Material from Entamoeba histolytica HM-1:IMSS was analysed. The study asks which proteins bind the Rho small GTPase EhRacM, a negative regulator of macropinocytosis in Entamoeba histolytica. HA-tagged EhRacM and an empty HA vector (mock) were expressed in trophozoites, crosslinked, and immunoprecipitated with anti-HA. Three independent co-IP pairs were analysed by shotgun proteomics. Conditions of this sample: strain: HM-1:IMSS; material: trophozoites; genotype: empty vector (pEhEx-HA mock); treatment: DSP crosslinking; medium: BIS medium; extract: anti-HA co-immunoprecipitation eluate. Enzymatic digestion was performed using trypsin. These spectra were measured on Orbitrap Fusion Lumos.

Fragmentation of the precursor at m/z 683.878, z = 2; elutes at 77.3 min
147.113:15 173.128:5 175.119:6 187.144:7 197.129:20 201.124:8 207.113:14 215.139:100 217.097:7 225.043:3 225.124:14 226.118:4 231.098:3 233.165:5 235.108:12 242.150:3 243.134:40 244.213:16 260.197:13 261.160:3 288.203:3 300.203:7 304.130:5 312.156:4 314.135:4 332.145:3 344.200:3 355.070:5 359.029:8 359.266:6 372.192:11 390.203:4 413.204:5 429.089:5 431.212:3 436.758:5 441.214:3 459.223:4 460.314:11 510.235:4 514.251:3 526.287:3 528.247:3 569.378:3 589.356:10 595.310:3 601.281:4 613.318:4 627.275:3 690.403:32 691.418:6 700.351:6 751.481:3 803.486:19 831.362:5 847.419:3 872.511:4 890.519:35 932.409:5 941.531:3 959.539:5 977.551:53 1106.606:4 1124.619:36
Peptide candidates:
1. ELFSSLTETVLK (99%)
Mods: none; Elemental formula: C62H103N13O21; Calculated monoisotopic mass: 1365.7391 Da; Matched intensity: 74%; Backbone bonds with an ion: 10 of 11; Source protein: HEAT repeat domain containing protein (EHI_146520, C4MA08); Precursor neutral mass: 1365.741 Da; Residues the ladder does not order: E1-L2
Labelled peaks: 147.113 y1 | 173.128 int. SL-CO | 201.124 int. SL | 207.113 int. FS-CO | 215.139 a2 | 217.097 int. FS-H2O | 225.124 b2-H2O | 231.098 int. TE | 233.165 int. LF-CO | 235.108 int. FS | 243.134 b2 | 260.197 y2 | 261.160 int. LF | 314.135 int. TET-H2O | 332.145 int. TET | 359.266 y3 | 372.192 b3-H2O | 390.203 b3 | 431.212 int. SLTE | 436.758 y8-H2O²⁺ | 459.223 b4-H2O | 460.314 y4 | 589.356 y5 | 690.403 y6 | 803.486 y7 | 872.511 y8-H2O | 890.519 y8 | 959.539 y9-H2O | 977.551 y9 | 1106.606 y10-H2O | 1124.619 y10